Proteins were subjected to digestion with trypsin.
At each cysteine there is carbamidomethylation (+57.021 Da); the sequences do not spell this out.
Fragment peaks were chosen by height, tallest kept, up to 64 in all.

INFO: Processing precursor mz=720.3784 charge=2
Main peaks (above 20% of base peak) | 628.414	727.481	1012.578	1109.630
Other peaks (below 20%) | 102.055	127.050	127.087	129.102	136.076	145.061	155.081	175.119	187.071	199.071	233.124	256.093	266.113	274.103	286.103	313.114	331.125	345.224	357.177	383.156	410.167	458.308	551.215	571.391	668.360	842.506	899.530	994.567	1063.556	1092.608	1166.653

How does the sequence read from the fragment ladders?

Neutral mass 1438.742 Da (precursor m/z 720.3784, 2+).

The y-ion series, read from the C-terminus, with a start of 19.018 (water plus a proton):
y1 175.119: +156.101 = R
y3 345.224: +170.105 = possibly A + V, or G + L/I
y4 458.308: +113.084 = L/I
y5 571.391: +113.083 = L/I
y6 628.414: +57.023 = G
y7 727.481: +99.067 = V
y8 842.506: +115.025 = D
y9 899.530: +57.024 = G
y10 1012.578: +113.048 = P(+15.99)
y11 1109.630: +97.052 = P
y12 1166.653: +57.023 = G
Between the last y ion and the whole peptide (MH+): 273.10 = possibly C(+57.02) + L/I, or S + W

For the b series, read from the N-terminus and start from a proton (1.007):
b2 145.061: +144.054 = possibly G + S
b3 274.103: +129.042 = E
b4 331.125: +57.022 = G

These steps get as far as <144.054>EGPP[+15.9949]GDVGLL<170.105>R, leaving the gaps open. Leu and Ile weigh the same, so both are written L.

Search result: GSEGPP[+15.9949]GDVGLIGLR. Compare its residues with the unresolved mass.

The gap of 144.054 is GS, calculated 144.053.
The gap of 170.105 is GL, calculated 170.106.
Calculated mass 1438.742 Da; observed 1438.742 Da.

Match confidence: 0.90
Assigned peaks: 102.055 (imm E); 127.050 (b2-H2O); 127.087 (internal GP-CO); 145.061 (b2); 155.081 (internal GP); 175.119 (y1); 187.071 (internal EG); 256.093 (b3-H2O); 274.103 (b3); 286.103 (internal P[+15.9949]GD); 313.114 (b4-H2O); 331.125 (b4); 345.224 (y3); 383.156 (internal PP[+15.9949]GD); 410.167 (b5-H2O); 458.308 (y4); 571.391 (y5); 628.414 (y6); 727.481 (y7); 842.506 (y8); 899.530 (y9); 994.567 (y10-H2O); 1012.578 (y10); 1092.608 (y11-NH3); 1109.630 (y11); 1166.653 (y12)